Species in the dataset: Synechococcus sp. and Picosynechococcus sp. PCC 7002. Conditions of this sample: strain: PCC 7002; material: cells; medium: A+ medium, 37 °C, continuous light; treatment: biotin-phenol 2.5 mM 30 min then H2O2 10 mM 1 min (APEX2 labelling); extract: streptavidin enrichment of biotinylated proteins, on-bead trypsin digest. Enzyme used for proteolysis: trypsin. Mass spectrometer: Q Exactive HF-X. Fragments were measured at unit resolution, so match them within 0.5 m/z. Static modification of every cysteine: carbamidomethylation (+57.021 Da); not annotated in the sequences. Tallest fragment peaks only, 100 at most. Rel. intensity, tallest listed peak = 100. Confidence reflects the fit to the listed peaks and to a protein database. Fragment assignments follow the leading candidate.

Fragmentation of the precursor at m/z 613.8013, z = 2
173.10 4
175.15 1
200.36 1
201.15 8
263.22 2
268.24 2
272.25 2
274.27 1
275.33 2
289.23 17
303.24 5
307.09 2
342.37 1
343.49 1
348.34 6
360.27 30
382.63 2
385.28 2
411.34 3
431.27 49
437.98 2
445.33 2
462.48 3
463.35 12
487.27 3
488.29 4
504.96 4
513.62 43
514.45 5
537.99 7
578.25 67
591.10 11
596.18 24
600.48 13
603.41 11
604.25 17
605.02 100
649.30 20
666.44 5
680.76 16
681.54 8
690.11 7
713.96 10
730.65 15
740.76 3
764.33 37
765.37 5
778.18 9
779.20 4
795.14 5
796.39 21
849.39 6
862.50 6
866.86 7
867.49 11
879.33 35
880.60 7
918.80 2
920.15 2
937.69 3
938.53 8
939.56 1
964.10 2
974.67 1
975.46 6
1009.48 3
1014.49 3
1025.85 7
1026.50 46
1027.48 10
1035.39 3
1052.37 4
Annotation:
* 175.15 = y1+
* 289.23 = y2+
* 360.27 = y3+
* 431.27 = y4+
* 578.25 = y5+
* 764.33 = y6+
* 879.33 = y7+
* 1026.50 = y8+
* 513.62 = y8++
* 201.15 = b2+
* 348.34 = b3+
* 463.35 = b4+
* 649.30 = b5+
* 796.39 = b6+
* 867.49 = b7+
* 938.53 = b8+
* 1052.37 = b9+
* 272.25 = y2-NH3+
* 862.50 = y7-NH3+
* 1009.48 = y8-NH3+
* 445.33 = b4-H2O+
* 849.39 = b7-H2O+
* 1035.39 = b9-NH3+
* 173.10 = a2+
* 605.02 = precursor-H2O++
* 765.37 = y6+ 13C
* 939.56 = b8+ 13C
* 1027.48 = y8+ 13C
Putative peptide: SLFDWFAANR
Certainty: 99%
Mods: none; Theoretical neutral mass: 1225.5880 Da; Error: +0.0 ppm; Explained intensity: 69%; Bond coverage: 8 of 9; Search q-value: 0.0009; Observed mass: 1225.588 Da; Order not fixed by the main ion series: S1-L2